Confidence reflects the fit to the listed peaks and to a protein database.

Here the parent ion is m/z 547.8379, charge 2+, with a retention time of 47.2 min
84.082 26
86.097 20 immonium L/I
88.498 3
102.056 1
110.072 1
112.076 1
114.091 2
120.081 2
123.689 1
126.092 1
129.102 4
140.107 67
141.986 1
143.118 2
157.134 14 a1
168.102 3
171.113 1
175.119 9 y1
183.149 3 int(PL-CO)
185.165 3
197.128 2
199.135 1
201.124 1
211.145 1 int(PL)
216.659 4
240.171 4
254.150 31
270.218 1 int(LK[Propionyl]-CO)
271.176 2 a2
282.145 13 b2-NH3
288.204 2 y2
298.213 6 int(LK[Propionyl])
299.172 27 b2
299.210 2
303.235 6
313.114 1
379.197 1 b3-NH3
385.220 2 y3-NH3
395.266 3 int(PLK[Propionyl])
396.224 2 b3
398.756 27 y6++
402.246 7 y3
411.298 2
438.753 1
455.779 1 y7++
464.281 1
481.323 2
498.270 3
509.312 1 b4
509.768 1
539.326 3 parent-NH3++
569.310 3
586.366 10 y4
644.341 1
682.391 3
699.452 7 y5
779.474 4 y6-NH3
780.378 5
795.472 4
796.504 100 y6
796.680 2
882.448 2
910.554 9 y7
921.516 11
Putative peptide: K[Propionyl]NPLK[Propionyl]NLR (confidence 0.85)
PTMs: propionylation on K1 and propionylation on K5 | Chemical formula: C49H87N15O13 | Mass error: +0.4 ppm | Matched intensity: 56% | Bonds covered: 7 of 7 | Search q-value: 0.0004 | From protein: Large ribosomal subunit protein uL4 (RPL4, P36578) | Organism: Homo sapiens | Measured neutral mass: 1093.661 Da

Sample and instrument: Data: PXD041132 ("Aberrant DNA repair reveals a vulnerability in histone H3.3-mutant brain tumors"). Sample: Homo sapiens. Experimental condition: run type: blank. Digestion was done with trypsin. Precursors were fragmented using HCD; instrument: Q Exactive HF.